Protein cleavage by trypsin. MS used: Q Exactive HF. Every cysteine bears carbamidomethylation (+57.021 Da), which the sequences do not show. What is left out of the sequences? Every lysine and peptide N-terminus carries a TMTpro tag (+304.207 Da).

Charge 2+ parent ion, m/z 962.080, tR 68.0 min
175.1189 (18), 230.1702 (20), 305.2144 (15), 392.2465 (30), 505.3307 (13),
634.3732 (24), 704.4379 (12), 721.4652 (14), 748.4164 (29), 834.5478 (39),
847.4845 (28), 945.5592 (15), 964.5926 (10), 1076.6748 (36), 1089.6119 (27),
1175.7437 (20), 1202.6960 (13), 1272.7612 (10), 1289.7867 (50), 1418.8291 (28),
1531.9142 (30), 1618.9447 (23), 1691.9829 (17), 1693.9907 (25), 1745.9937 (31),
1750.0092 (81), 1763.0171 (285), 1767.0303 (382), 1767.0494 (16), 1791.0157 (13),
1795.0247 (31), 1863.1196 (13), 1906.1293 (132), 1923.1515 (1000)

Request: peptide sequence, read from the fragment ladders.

The precursor's neutral mass is 1922.145 Da, given m/z 962.080 and charge 2+.

y series | from C-terminus | start H2O + H+ (19.018):
y1 175.1189: +156.1011 = R
y3 721.4652: +546.3463 = a gap that may be K(+304.21) + N (this step gives no order)
y4 834.5478: +113.0826 = L/I
y6 1076.6748: +242.1270 = a gap that may be E + L/I (this step gives no order)
y7 1175.7437: +99.0689 = V
y8 1289.7867: +114.0430 = N
y9 1418.8291: +129.0424 = E
y10 1531.9142: +113.0851 = L/I
MH+ exceeds the last y ion by 391.24, corresponding to S with the terminal +304.21

Start at 1.007 (a proton) and follow the b series from the N-terminus:
b1 392.2465: +391.2392 = S with the terminal +304.21
b2 505.3307: +113.0842 = L/I
b3 634.3732: +129.0425 = E
b4 748.4164: +114.0432 = N
b5 847.4845: +99.0681 = V
b7 1089.6119: +242.1274 = a gap that may be E + L/I (this step gives no order)
b8 1202.6960: +113.0841 = L/I
How far from the last b ion to MH+ minus water? 702.45 = a stretch that the mass alone does not identify

Result: SLENV(242.1274 Da)L(546.3463 Da)R, incomplete where a mass is shown. Any L could be I.

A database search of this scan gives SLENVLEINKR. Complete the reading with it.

242.1274 Da is LE, whose residues add up to 242.127.
546.3463 Da is NK(+304.21), whose residues add up to 546.345.
Its calculated mass is 1922.145 Da, and the precursor gives 1922.145.

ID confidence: 0.99
Matched peaks:
1923.1515 → parent
1289.7867 → y8
834.5478 → y4
1076.6748 → y6
1531.9142 → y10
392.2465 → b1
748.4164 → b4
847.4845 → b5
1418.8291 → y9
1089.6119 → b7
634.3732 → b3
1175.7437 → y7
175.1189 → y1
305.2144 → cleaved tag
721.4652 → y3
505.3307 → b2
1202.6960 → b8
704.4379 → y3-17
1272.7612 → y8-17